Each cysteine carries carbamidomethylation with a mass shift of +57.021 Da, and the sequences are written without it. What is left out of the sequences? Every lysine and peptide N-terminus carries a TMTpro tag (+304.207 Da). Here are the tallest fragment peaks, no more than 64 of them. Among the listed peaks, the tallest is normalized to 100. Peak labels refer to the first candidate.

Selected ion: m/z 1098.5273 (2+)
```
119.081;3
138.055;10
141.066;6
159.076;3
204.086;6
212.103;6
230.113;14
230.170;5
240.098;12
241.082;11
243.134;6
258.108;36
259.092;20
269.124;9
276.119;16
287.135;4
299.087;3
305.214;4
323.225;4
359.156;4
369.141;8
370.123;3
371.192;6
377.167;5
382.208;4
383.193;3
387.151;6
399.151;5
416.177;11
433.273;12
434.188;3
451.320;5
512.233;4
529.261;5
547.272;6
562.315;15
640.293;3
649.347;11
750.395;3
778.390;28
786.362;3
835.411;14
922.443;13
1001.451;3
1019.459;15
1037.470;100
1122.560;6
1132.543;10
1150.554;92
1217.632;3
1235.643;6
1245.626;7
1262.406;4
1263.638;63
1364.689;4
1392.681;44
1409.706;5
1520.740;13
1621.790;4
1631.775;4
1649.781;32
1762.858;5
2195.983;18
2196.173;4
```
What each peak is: 276.119 is y2 +QE | 377.167 is y3 +T | 434.188 is y4 +G | 547.272 is y5 +L | 433.273 is b1 +Q | 562.315 is b2 +E | 649.347 is b3 +S | 778.390 is b4 +E | 835.411 is b5 +G | 922.443 is b6 +S | 1037.470 is b7 +D | 1150.554 is b8 +L | 1263.638 is b9 +L | 1392.681 is b10 +E | 1520.740 is b11 +Q | 1649.781 is b12 +E | 1762.858 is b13 +L | 258.108 is y2-H2O | 259.092 is y2-NH3 | 359.156 is y3-H2O | 416.177 is y4-H2O | 529.261 is y5-H2O | 786.362 is y7-H2O | 1019.459 is b7-H2O | 1132.543 is b8-H2O | 1245.626 is b9-H2O | 1631.775 is b12-H2O | 750.395 is a4 | 1122.560 is a8 | 1235.643 is a9 | 1364.689 is a10 | 1621.790 is a12 | 141.066 is GT-H2O internal | 159.076 is GT internal | 212.103 is TQ-H2O internal | 230.113 is TQ internal | 243.134 is LE internal | 269.124 is GTQ-H2O internal | 287.135 is GTQ internal | 369.141 is EQE-H2O internal | 371.192 is LEQ internal | 387.151 is EQE internal | 305.214 is tag ion
Interpretation: QESEGSDLLEQELGTQE [confident]
Modified residues: only the fixed ones
Monoisotopic mass: 2195.0402 Da
Matched intensity: 85%
Bond coverage: 15 of 16
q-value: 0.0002
Protein: Vacuolar protein sorting 13 homolog C (Vps13c, A0A8I5ZYI1)
Protein positions: 3606-3622
Precursor neutral mass: 2195.040 Da
Residues the ladder does not order: Q16-E17

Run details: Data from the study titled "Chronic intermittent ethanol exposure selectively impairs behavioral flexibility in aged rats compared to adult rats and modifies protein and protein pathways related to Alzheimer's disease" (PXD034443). organism=Rattus norvegicus. Sample conditions: material: hippocampus; time: young adult (8 weeks old at start); tmt mix: ethanol gavage and water gavage rats; fraction: 22. Digestion was done with trypsin. Run on Q Exactive HF.